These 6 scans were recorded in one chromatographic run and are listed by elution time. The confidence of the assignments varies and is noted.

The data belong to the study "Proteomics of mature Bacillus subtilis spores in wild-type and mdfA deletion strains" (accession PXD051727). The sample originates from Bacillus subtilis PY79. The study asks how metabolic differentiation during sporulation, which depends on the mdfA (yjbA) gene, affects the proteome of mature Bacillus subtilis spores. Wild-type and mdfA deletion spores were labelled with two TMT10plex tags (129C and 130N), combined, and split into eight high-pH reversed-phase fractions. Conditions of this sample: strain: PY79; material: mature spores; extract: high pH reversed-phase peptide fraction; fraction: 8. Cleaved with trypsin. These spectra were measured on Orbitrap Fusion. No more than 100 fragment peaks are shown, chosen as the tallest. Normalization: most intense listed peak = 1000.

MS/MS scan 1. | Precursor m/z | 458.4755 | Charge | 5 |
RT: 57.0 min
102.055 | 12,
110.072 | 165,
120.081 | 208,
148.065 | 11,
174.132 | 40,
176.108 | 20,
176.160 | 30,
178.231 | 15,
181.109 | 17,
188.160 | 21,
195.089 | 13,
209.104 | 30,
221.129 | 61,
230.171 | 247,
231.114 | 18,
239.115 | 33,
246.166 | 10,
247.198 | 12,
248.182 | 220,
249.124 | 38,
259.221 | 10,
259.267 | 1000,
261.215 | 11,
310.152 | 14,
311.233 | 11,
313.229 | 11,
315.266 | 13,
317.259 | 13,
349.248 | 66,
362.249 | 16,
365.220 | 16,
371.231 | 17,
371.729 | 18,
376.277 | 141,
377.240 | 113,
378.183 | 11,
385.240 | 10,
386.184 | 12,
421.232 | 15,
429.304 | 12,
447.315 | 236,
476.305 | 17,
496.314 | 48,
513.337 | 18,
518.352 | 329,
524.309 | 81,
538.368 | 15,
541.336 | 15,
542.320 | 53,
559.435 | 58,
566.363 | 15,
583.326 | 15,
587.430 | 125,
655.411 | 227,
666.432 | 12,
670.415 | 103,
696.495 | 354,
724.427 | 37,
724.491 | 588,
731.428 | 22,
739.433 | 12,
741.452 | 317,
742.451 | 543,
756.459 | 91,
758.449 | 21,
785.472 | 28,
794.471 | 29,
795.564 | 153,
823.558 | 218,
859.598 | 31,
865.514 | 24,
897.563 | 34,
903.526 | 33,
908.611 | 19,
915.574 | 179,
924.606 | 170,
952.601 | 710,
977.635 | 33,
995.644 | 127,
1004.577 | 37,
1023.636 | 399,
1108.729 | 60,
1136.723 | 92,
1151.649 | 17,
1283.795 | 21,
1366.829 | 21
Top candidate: [TMT6plex]-K[TMT6plex]HVEALFTFTHAAK[TMT6plex] at M+1 [0.99]
Mods: a TMT 6/10/11-plex tag on the N-terminus, a TMT 6/10/11-plex tag on K1 and a TMT 6/10/11-plex tag on K14 | Elemental formula: C99[13C]12H174N23[15N]3O25 | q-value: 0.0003 | From protein: Putative glycosyltransferase YtcC (ytcC, O34413) | Taxon: Bacillus subtilis
Fragment ions: 376.277 (y1) | 447.315 (y2) | 518.352 (y3) | 655.411 (y4) | 756.459 (y5) | 903.526 (y6) | 1004.577 (y7) | 1151.649 (y8) | 587.430 (b1) | 724.491 (b2) | 823.558 (b3) | 952.601 (b4) | 1023.636 (b5) | 1136.723 (b6) | 1283.795 (b7) | 429.304 (y2-H2O) | 739.433 (y5-NH3) | 1366.829 (b8-H2O) | 559.435 (a1) | 696.495 (a2) | 795.564 (a3) | 924.606 (a4) | 995.644 (a5) | 1108.729 (a6) | 181.109 (internal-HA-CO) | 209.104 (internal-HA) | 221.129 (internal-FT-CO) | 231.114 (internal-FT-H2O) | 239.115 (internal-TH) | 249.124 (internal-FT) | 310.152 (internal-THA) | 386.184 (internal-FTH) | 102.055 (imm(E)) | 110.072 (imm(H)) | 120.081 (imm(F)) | 230.171 (whole tag)

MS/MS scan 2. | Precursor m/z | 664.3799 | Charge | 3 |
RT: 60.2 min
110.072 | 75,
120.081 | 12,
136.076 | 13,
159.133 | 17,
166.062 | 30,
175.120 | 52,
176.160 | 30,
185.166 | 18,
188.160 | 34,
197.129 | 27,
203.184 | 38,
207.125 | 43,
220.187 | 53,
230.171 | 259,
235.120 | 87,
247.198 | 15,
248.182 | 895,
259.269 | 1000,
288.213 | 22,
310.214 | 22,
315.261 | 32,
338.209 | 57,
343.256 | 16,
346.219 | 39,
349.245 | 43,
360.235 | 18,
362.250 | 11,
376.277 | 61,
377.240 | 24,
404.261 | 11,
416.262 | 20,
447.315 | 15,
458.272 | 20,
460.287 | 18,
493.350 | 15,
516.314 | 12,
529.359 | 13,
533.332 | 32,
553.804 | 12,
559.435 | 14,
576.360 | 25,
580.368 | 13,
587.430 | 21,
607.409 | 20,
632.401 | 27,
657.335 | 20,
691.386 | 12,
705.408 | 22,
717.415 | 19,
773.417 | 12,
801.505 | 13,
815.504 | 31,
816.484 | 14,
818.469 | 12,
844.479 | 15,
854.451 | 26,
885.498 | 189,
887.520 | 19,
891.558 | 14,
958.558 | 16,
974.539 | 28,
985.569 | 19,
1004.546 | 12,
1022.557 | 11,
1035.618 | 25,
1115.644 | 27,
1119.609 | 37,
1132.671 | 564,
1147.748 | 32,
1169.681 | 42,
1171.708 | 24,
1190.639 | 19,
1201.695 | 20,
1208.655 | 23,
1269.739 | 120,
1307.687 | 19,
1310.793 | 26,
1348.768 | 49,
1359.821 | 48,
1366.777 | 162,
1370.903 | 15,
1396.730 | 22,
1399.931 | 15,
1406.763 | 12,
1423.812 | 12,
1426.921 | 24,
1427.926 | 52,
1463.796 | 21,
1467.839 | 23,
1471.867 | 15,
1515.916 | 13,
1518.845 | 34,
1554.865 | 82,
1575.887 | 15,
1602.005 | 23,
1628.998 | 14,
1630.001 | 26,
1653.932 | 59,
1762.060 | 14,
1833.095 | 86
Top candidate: [TMT6plex]-EIIVSTPHPT[Dehydrated]AAFVAAR [0.40]; other [0.60]
Fragment ions: 175.120 (y1) | 416.262 (y4) | 705.408 (y7) | 885.498 (y9) | 1022.557 (y10) | 1119.609 (y11) | 1307.687 (y13) | 1406.763 (y14) | 1575.887 (b13) | 1004.546 (y10-H2O) | 110.072 (imm(H)) | 120.081 (imm(F)) | 230.171 (whole tag)

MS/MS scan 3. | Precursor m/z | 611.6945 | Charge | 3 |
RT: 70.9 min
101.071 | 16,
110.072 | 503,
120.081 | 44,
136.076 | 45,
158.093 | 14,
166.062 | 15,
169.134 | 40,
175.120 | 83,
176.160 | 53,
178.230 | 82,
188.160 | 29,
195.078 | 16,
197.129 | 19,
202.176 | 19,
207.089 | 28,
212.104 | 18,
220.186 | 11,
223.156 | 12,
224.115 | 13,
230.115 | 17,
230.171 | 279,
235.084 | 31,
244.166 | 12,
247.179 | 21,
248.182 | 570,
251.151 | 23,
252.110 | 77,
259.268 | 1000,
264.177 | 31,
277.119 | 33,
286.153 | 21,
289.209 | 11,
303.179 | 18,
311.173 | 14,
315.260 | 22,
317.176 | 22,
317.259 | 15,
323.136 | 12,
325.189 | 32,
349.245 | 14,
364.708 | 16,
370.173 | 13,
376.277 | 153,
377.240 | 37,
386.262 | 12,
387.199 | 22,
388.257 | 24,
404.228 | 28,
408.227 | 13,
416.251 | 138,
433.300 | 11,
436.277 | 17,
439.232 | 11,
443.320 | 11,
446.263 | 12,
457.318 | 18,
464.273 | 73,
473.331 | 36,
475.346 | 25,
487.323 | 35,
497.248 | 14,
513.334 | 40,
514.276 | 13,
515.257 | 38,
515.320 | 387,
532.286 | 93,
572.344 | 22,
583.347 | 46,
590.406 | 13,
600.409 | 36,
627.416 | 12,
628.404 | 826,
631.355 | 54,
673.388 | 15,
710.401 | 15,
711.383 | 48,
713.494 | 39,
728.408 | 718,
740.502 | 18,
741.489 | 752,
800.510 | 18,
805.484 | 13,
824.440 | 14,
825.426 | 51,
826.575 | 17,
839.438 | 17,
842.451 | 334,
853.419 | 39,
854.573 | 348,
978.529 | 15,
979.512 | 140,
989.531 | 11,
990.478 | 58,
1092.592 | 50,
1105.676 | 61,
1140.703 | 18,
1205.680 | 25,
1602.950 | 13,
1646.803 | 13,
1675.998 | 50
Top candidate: [TMT6plex]-WVIIIHNPVQTQR [0.99]
Mods: a TMT 6/10/11-plex tag on the N-terminus | Elemental formula: C82[13C]4H138N23[15N]O20 | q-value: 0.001 | From protein: Uncharacterized protein YjdH (yjdH, O31649) | Taxon: Bacillus subtilis | Specificity: one end was not made by the enzyme
Fragment ions: 175.120 (y1) | 303.179 (y2) | 404.228 (y3) | 532.286 (y4) | 631.355 (y5) | 728.408 (y6) | 364.708 (y6^2+) | 842.451 (y7) | 979.512 (y8) | 1092.592 (y9) | 1205.680 (y10) | 416.251 (b1) | 515.320 (b2) | 628.404 (b3) | 741.489 (b4) | 854.573 (b5) | 1105.676 (b7) | 158.093 (y1-NH3) | 286.153 (y2-NH3) | 387.199 (y3-NH3) | 514.276 (y4-H2O) | 515.257 (y4-NH3) | 710.401 (y6-H2O) | 711.383 (y6-NH3) | 824.440 (y7-H2O) | 825.426 (y7-NH3) | 388.257 (a1) | 487.323 (a2) | 600.409 (a3) | 713.494 (a4) | 826.575 (a5) | 169.134 (internal-PV-CO) | 197.129 (internal-PV) | 212.104 (internal-NP) | 223.156 (internal-IH-CO) | 224.115 (internal-HN-CO) | 230.115 (internal-QT) | 251.151 (internal-IH) | 252.110 (internal-HN) | 311.173 (internal-NPV) | 325.189 (internal-PVQ) | 439.232 (internal-NPVQ) | 101.071 (imm(Q)) | 110.072 (imm(H)) | 230.171 (whole tag)

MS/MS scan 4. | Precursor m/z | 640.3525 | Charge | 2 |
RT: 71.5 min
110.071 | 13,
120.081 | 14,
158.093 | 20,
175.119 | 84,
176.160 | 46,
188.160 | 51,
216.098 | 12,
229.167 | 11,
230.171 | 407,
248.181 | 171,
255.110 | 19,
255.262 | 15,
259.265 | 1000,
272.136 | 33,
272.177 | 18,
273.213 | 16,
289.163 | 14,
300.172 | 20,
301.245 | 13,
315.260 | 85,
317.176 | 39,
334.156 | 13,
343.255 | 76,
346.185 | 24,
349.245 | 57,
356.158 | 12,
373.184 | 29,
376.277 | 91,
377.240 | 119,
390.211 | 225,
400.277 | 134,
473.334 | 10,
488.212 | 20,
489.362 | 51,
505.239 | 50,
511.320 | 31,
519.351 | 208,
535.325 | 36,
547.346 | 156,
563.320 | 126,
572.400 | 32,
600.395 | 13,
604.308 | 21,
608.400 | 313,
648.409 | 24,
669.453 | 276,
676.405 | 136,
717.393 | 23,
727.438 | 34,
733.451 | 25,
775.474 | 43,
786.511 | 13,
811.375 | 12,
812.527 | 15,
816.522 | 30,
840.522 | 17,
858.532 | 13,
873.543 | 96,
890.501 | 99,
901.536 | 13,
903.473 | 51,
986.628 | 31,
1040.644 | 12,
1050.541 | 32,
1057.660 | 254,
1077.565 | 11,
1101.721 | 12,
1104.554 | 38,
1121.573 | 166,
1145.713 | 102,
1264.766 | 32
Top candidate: [TMT6plex]-FWLVN[Deamidated]TNR [0.99]
Mods: a TMT 6/10/11-plex tag on the N-terminus and deamidation on N5 | Elemental formula: C57[13C]4H91N14[15N]O15 | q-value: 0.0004 | From protein: D-alanyl-D-alanine carboxypeptidase DacF (dacF, P38422) | Taxon: Bacillus subtilis
Fragment ions: 175.119 (y1) | 289.163 (y2) | 390.211 (y3) | 505.239 (y4) | 604.308 (y5) | 717.393 (y6) | 903.473 (y7) | 377.240 (b1) | 563.320 (b2) | 676.405 (b3) | 775.474 (b4) | 890.501 (b5) | 158.093 (y1-NH3) | 272.136 (y2-NH3) | 373.184 (y3-NH3) | 488.212 (y4-NH3) | 349.245 (a1) | 535.325 (a2) | 648.409 (a3) | 120.081 (imm(F)) | 230.171 (whole tag)

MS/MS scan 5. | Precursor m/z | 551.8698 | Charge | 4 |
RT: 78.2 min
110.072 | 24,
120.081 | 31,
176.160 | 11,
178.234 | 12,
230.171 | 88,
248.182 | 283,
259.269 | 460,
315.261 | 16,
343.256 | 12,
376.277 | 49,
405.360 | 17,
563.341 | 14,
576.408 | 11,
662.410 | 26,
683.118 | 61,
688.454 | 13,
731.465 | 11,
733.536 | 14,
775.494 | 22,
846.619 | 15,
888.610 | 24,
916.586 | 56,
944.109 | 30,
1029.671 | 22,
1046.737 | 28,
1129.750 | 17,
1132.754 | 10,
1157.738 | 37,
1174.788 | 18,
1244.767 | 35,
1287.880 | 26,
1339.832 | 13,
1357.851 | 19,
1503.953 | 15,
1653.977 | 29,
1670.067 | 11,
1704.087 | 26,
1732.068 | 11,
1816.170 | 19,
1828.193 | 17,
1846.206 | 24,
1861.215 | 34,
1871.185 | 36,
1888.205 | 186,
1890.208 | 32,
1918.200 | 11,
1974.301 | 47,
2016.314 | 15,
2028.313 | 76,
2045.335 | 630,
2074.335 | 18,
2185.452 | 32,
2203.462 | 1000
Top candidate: [TMT6plex]-IK[TMT6plex]SELQSLLK[TMT6plex]K[TMT6plex] at M+1 [0.90]
Mods: a TMT 6/10/11-plex tag on the N-terminus, a TMT 6/10/11-plex tag on K2, a TMT 6/10/11-plex tag on K10 and a TMT 6/10/11-plex tag on K11 | Elemental formula: C90[13C]16H187N19[15N]4O25 | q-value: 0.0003 | From protein: Chaperone protein HtpG (htpG, P46208) | Taxon: Bacillus subtilis
Fragment ions: 376.277 (y1) | 733.536 (y2) | 846.619 (y3) | 1046.737 (y5) | 1174.788 (y6) | 1287.880 (y7) | 1503.953 (y9) | 1861.215 (y10) | 343.256 (b1) | 916.586 (b4) | 1029.671 (b5) | 1157.738 (b6) | 1244.767 (b7) | 1357.851 (b8) | 1828.193 (b10) | 1339.832 (b8-H2O) | 315.261 (a1) | 2203.462 (parent) | 230.171 (whole tag)

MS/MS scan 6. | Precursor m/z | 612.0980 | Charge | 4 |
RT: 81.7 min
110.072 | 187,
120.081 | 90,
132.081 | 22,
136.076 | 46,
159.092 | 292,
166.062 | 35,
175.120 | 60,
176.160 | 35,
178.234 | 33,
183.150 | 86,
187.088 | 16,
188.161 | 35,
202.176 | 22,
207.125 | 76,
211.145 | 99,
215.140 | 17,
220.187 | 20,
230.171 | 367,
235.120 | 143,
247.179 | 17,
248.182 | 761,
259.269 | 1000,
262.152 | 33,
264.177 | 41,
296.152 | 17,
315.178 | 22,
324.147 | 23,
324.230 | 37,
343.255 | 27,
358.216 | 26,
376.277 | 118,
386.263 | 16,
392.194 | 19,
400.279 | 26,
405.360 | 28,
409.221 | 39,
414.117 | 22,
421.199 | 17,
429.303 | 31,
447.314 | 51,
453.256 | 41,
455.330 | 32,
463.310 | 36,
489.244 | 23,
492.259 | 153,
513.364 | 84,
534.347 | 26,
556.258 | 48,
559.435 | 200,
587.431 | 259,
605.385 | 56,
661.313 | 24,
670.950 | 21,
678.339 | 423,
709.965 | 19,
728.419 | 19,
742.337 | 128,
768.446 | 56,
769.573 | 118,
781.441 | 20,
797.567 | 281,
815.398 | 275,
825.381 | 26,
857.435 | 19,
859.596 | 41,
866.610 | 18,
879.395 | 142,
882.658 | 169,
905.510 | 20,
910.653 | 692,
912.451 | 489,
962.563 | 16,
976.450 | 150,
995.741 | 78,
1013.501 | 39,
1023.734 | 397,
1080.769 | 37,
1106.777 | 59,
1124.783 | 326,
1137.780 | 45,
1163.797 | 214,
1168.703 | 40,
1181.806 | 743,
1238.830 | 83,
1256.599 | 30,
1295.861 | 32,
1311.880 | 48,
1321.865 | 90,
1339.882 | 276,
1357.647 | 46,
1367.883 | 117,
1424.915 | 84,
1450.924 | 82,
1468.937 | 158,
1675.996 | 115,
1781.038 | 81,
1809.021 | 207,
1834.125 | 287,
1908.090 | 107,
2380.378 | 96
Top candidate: [TMT6plex]-K[TMT6plex]PIIITGWTPHWM[Oxidation]FSR at M+1 [0.99]
Mods: a TMT 6/10/11-plex tag on the N-terminus, a TMT 6/10/11-plex tag on K1 and oxidation on M13 | Elemental formula: C111[13C]8H180N26[15N]2O25S | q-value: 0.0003 | From protein: Glycine betaine-binding protein OpuAC (opuAC, P46922) | Taxon: Bacillus subtilis
Fragment ions: 175.120 (y1) | 262.152 (y2) | 409.221 (y3) | 556.258 (y4) | 742.337 (y5) | 879.395 (y6) | 976.450 (y7) | 587.431 (b1) | 797.567 (b3) | 910.653 (b4) | 1023.734 (b5) | 1124.783 (b6) | 1181.806 (b7) | 1367.883 (b8) | 1468.937 (b9) | 728.419 (b14^3+) | 392.194 (y3-NH3) | 492.259 (y4-CH4SO) | 678.339 (y5-CH4SO) | 815.398 (y6-CH4SO) | 912.451 (y7-CH4SO) | 1013.501 (y8-CH4SO) | 1256.599 (y10-CH4SO) | 1357.647 (y11-CH4SO) | 447.314 (b4-NH3^2+) | 1106.777 (b6-H2O) | 1163.797 (b7-H2O) | 1450.924 (b9-H2O) | 559.435 (a1) | 769.573 (a3) | 882.658 (a4) | 995.741 (a5) | 183.150 (internal-PI-CO) | 207.125 (internal-PH-CO) | 211.145 (internal-PI) | 215.140 (internal-IT) | 235.120 (internal-PH) | 296.152 (internal-HW-CO) | 324.147 (internal-HW) | 324.230 (internal-PII) | 421.199 (internal-PHW) | 110.072 (imm(H)) | 120.081 (imm(F)) | 159.092 (imm(W)) | 230.171 (whole tag)